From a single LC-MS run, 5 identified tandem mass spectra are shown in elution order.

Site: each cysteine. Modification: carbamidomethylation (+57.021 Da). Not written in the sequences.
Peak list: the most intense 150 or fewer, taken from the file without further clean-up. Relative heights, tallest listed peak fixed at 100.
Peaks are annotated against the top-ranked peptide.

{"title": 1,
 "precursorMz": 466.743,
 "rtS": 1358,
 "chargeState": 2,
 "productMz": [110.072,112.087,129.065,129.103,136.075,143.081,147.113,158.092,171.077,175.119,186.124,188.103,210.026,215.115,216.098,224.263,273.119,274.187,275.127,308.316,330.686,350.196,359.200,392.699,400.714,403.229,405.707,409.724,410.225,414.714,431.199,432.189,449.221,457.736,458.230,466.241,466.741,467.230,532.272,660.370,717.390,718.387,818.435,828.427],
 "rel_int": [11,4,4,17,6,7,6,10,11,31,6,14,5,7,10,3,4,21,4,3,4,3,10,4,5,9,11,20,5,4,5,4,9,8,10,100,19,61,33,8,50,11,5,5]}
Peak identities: imm(R-NH3) (112.087), y1-NH3 (158.092), y1 (175.119), int(GK) (186.124), a2 (188.103), b2 (216.098), b3 (273.119), y2 (274.187), y5^2 (330.686), y6-H2O^2 (350.196), y6^2 (359.200), y7-H2O^2 (400.714), y3 (403.229), y7^2 (409.724), y7^2 isotope (410.225), p-H2O^2 (457.736), p-NH3^2 (458.230), p^2 (466.741), y4 (532.272), y5 (660.370), y6 (717.390), y6 isotope (718.387), y7 (818.435)
Shortlist:
1. NTGKEEVR, probability 99%
Monoisotopic mass: 931.4723 Da | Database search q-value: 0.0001 | Neutral mass: 931.471 Da | Order not fixed by the main ion series: none

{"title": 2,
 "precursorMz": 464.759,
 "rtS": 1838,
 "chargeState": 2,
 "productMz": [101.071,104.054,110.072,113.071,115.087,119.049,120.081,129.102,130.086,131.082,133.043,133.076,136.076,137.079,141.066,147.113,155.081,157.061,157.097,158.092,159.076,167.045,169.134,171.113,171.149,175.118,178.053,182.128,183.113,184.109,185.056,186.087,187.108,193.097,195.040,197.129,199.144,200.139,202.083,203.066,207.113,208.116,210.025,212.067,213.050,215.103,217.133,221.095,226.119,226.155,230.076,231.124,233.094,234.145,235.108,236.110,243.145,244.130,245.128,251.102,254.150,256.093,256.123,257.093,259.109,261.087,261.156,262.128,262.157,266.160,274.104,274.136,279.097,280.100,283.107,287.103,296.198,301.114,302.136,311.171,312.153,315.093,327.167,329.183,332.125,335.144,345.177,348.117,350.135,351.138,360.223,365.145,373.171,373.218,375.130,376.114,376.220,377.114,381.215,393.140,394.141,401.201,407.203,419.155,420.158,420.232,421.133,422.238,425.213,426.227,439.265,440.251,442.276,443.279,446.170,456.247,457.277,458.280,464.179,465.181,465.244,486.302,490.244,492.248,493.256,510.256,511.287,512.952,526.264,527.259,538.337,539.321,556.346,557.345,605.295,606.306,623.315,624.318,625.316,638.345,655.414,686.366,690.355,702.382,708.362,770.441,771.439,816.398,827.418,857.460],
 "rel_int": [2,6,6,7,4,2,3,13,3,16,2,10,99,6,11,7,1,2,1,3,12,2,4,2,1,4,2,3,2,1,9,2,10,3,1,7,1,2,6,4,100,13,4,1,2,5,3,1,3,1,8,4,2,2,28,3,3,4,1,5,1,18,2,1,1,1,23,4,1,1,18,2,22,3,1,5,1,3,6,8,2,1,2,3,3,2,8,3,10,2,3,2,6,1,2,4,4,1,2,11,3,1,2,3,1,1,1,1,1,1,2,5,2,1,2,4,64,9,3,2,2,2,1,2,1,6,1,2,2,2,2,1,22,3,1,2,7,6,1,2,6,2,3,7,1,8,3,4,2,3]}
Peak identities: y1-H2O (129.102), y1-NH3 (130.086), a2 (131.082), b2-H2O (141.066), y1 (147.113), b2 (159.076), y2-H2O (243.145), y2-NH3 (244.130), b3-H2O (256.093), y2 (261.156), y2 isotope (262.157), b3 (274.104), int(VVP) (296.198), int(SDV) (302.136), int(PVN) (311.171), a4 (345.177), y3 (360.223), b4 (373.171), int(SDVV) (401.201), y8-H2O^2 (420.232), y4-H2O (439.265), y4-NH3 (440.251), p-NH3^2 (456.247), y4 (457.277), y4 isotope (458.280), y5-NH3 (539.321), y5 (556.346), y5 isotope (557.345), y6 (655.414), y7 (770.441), y7 isotope (771.439)
Shortlist:
1. ASDVVPVNK, probability 99%
Monoisotopic mass: 927.5025 Da | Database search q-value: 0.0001 | Neutral mass: 927.503 Da | Order not fixed by the main ion series: A1-S2

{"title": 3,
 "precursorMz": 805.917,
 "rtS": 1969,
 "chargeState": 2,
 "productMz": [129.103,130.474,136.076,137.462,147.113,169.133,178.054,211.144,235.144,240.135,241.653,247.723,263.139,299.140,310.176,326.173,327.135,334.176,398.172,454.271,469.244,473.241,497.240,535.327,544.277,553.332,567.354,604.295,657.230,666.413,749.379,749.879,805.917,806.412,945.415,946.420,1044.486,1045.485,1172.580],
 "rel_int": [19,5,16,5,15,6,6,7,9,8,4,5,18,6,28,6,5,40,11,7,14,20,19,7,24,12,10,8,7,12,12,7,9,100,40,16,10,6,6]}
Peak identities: y1-H2O (129.103), y1 (147.113), b2 (211.144), int(PVE) (326.173), int(PVEKV) (553.332), b5 (567.354), y6 (604.295), b6 (666.413), y14^2 (749.379), y14^2 isotope (749.879), p^2 (805.917), y9 (945.415), y9 isotope (946.420), y10 (1044.486), y10 isotope (1045.485), y11 (1172.580)
Shortlist:
1. IPVEKVPEDEGEAAK, probability 99%
Monoisotopic mass: 1609.8199 Da | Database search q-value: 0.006 | Neutral mass: 1609.819 Da | Order not fixed by the main ion series: V3-E4, P7-D9, E10-A14

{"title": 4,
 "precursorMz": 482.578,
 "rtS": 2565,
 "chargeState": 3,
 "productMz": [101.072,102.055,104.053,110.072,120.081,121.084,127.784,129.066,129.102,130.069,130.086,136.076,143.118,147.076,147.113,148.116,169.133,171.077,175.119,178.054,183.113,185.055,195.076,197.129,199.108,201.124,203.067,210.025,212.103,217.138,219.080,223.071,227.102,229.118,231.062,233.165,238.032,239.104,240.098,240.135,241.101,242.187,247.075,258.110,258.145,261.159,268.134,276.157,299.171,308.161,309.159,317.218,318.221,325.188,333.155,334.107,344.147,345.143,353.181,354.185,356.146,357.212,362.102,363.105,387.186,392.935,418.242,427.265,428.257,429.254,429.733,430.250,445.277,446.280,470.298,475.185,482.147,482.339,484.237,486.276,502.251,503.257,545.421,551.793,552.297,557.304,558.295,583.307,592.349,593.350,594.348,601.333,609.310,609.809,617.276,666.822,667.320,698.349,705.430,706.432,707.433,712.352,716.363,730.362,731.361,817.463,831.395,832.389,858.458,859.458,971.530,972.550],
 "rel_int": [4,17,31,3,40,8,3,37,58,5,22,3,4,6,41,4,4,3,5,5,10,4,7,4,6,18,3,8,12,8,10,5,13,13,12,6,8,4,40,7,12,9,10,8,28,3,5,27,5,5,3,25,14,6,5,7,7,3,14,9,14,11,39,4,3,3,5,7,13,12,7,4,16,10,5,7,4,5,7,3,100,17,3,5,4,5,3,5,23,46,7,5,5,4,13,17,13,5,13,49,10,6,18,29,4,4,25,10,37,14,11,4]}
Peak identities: imm(E) (102.055), imm(M) (104.053), y1-H2O (129.102), y1-NH3 (130.086), y1 (147.113), y1 isotope (148.116), a2 (201.124), b2 (229.118), y2-H2O (258.145), y2 (276.157), b3 (344.147), int(PEE) (356.146), int(KLD) (357.212), int(DDM) (362.102), int(DDM) isotope (363.105), y3-H2O (387.186), y7^2 (429.733), int(IKLD) (470.298), b4 (475.185), y4-H2O (484.237), y8^2 (486.276), y4 (502.251), y4 isotope (503.257), y9^2 (551.793), y9^2 isotope (552.297), y10^2 (609.310), y10^2 isotope (609.809), y5 (617.276), y11^2 (666.822), y11^2 isotope (667.320), b6-H2O (698.349), y6-H2O (712.352), b6 (716.363), y6 (730.362), y6 isotope (731.361), y7 (858.458), y7 isotope (859.458), y8 (971.530)
Shortlist:
1. IDDMIKLDPEEK, probability 99%
Monoisotopic mass: 1444.7119 Da | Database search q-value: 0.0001 | Neutral mass: 1444.712 Da | Order not fixed by the main ion series: P9-E10

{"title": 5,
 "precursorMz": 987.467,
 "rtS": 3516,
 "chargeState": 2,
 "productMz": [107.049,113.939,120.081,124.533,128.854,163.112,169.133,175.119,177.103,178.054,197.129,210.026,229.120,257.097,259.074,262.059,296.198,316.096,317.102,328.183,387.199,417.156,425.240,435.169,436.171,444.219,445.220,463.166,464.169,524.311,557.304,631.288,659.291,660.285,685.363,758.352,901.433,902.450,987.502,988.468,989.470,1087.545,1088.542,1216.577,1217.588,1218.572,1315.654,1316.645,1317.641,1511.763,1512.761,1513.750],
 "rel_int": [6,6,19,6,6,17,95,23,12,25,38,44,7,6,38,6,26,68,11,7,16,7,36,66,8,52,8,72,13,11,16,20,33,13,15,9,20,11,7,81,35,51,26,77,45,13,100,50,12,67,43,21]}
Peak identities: imm(F) (120.081), int(PV-CO) (169.133), y1 (175.119), int(PV) (197.129), int(VE) (229.120), b2 (259.074), int(PVV) (296.198), b3 (316.096), b3 isotope (317.102), y3 (387.199), int(PVVE) (425.240), a4 (435.169), a4 isotope (436.171), y4 (444.219), y4 isotope (445.220), b4 (463.166), b4 isotope (464.169), int(PVVEV) (524.311), y5 (557.304), a6 (631.288), b6 (659.291), y6 (685.363), b7 (758.352), y8 (901.433), y10 (1087.545), y10 isotope (1088.542), y11 (1216.577), y11 isotope (1217.588), y12 (1315.654), y14 (1511.763), y14 isotope (1512.761)
Shortlist:
1. (pyro)-QM(ox)GFPVVEVSSEQIGPDR, probability 99%
Monoisotopic mass: 1972.9200 Da | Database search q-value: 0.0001 | Neutral mass: 1972.919 Da | Order not fixed by the main ion series: Q1-M2, P5-V6, V9-S10, S11-E12, P16-D17

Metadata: The protease here was trypsin. Run on Q Exactive, fragmented with HCD.